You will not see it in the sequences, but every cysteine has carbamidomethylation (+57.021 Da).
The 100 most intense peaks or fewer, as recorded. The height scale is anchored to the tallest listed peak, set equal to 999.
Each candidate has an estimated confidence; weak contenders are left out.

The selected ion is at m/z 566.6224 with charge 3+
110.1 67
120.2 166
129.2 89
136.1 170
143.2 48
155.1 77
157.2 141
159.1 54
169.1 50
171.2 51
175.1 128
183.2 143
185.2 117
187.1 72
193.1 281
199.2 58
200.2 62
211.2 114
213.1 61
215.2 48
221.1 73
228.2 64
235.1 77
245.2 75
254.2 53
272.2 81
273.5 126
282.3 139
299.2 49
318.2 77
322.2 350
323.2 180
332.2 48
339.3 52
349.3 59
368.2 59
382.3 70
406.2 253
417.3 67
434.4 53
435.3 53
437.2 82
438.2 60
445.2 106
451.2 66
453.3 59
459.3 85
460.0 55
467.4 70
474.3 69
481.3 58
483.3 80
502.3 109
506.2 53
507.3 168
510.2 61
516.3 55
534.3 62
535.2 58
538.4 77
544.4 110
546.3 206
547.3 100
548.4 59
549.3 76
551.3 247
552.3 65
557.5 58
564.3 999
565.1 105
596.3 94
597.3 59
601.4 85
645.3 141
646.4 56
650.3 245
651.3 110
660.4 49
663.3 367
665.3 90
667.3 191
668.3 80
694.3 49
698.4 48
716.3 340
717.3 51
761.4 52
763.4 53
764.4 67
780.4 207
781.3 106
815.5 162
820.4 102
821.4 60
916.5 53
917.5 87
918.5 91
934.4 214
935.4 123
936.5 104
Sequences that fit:
  GYPLAYVGDVVGTGSSR [99%]
Molecular formula: C75H116N20O25 | Theoretical neutral mass: 1696.8420 Da | Share of listed intensity explained: 35% | Cleavages seen: 11 of 16 | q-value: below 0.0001 | Observed mass: 1696.845 Da | Stretches of unproven order: G1-Y2, L4-A5, G8-V10
Fragment annotation:
175.1 y1 +R
349.3 y3 +SS
406.2 y4 +G
507.3 y5 +T
564.3 y6 +G
663.3 y7 +V
934.4 y10 +GDV
221.1 b2 +GY
318.2 b3 +P
502.3 b5 +LA
665.3 b6 +Y
764.4 b7 +V
596.3 b12++
546.3 y6-H2O
645.3 y7-H2O
918.5 b9-H2O
193.1 a2
136.1 imm. Y
565.1 y6 M+1
646.4 y7-H2O M+1
935.4 y10 M+1

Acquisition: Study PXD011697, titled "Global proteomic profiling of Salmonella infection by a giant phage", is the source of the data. Sample organism: Salmonella phage SPN3US. The sample was digested using trypsin. Instrument | Orbitrap Fusion Lumos. Fragment tolerance: 0.5 m/z.